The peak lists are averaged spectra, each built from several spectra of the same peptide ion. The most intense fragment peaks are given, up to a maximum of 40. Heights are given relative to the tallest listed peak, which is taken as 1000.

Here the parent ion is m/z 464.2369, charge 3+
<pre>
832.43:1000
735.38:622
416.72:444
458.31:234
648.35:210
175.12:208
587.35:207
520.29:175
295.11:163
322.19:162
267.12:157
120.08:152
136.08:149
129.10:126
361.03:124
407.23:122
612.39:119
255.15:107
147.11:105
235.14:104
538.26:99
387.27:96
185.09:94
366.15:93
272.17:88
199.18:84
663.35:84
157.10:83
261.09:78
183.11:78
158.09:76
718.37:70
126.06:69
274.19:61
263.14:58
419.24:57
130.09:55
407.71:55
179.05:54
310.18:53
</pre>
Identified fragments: 147.11 [y1] | 310.18 [y2] | 407.23 [y3] | 663.35 [y6] | 129.10 [y1-H2O] | 130.09 [y1-NH3] | 136.08 [Imm-Y]
Candidate peptides:
- DGNLNLTGQAPYK (confidence 90%)
Formula: C60H95N17O21
Calculated mass: 1389.6888 Da
Explained intensity: 11%
Protein match: Cytoskeleton protein RodZ (rodZ, P27434)
Protein positions: 283-295
Residues whose order the peaks leave open: D1-T7, G8-A10

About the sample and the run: The specimen is from Escherichia coli. Fragmentation | HCD.